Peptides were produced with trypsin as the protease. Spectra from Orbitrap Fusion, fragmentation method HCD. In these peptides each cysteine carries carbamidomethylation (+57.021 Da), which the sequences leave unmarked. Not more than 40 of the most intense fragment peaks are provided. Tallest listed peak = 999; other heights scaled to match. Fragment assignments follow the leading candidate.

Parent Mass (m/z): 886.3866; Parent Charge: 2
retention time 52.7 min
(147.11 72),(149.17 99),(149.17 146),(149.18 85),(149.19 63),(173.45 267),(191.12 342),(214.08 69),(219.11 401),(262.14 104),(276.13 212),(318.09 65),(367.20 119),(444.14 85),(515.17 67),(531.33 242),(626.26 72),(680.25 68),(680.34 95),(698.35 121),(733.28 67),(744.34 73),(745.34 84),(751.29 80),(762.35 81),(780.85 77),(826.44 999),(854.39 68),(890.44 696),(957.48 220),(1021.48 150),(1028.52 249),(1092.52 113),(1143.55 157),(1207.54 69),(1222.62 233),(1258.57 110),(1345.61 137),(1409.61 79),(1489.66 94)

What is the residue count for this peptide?
Residue count: 16.

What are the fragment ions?
147.11 y1; 262.14 y2; 531.33 y4; 890.44 y7; 1021.48 y8; 1092.52 y9; 1207.54 y10; 1409.61 y12; 219.11 b2; 276.13 b3; 680.25 b7; 751.29 b8; 826.44 y7-CH4SO; 957.48 y8-CH4SO; 1028.52 y9-CH4SO; 1143.55 y10-CH4SO; 1258.57 y11-CH4SO; 1345.61 y12-CH4SO; 1489.66 y14-CH4SO; 733.28 b8-H2O; 191.12 a2; 854.39 p-CH4SO^2; 318.09 internal SDD; 744.34 internal PM[Oxidation]DRID

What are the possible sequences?
FAGSSDDAMPM[Oxidation]DRIDK
Assignment confidence: high

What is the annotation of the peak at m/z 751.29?
The ion observed at m/z 751.29 is b8. It represents the first 8 residues (FAGSSDDA), charge 1+.

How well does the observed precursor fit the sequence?
That is an error of +1.9 ppm, since the calculated m/z is 886.3849.

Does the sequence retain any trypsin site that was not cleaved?
After R13; 1 in total.